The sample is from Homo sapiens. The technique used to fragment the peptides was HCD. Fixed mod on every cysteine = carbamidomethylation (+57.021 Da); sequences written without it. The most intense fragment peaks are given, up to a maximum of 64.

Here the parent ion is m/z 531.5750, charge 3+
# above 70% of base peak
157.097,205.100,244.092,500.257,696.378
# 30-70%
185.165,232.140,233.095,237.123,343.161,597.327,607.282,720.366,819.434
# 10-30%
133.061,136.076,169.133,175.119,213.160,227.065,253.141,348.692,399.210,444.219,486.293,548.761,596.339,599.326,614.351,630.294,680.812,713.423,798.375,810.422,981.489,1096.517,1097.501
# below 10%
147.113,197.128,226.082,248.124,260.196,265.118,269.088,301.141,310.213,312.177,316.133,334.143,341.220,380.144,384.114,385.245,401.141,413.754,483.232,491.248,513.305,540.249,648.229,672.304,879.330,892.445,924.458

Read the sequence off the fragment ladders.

In neutral form, the 3+ precursor at m/z 531.5750 has a mass of 1591.703 Da.

From a start of water plus a proton (19.018), the y ions read from the C-terminal end:
y1 175.119: +156.101 = R
y2 312.177: +137.058 = H
y3 399.210: +87.033 = S
y4 500.257: +101.047 = T
y5 599.326: +99.069 = V
y6 696.378: +97.052 = P
y7 810.422: +114.044 = N
y8 924.458: +114.036 = N
y9 981.489: +57.031 = G
y10 1096.517: +115.028 = D
Step from the final y ion to the whole peptide (MH+): 496.19 = a stretch of undetermined residues

b ladder as read from the N-terminus, with a proton (1.007) as the base:
b2 233.095: +232.088 = a gap consistent with M + T
b3 334.143: +101.048 = T

Between the cleavages of b 334.143 and y 1096.517, by the precursor mass: 163.06 = Y

From these steps alone: <gap 232.088>TYDGNNPVTSHR.

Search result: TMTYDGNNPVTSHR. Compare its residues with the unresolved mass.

The gap of 232.088 is TM, calculated 232.088.
Calculated mass 1591.705 Da; observed 1591.703 Da.

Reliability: 99%
Annotation: 136.076 Imm-Y; 175.119 y1; 205.100 a2; 233.095 b2; 312.177 y2; 316.133 b3-H2O; 334.143 b3; 348.692 y6++; 380.144 int(TYD); 399.210 y3; 401.141 int(DGNN); 483.232 y4-NH3; 491.248 y9++; 500.257 y4; 540.249 y10-NH3++; 548.761 y10++; 599.326 y5; 630.294 y11++; 672.304 y12-NH3++; 680.812 y12++; 696.378 y6; 810.422 y7; 879.330 b8-H2O; 924.458 y8; 981.489 y9; 1096.517 y10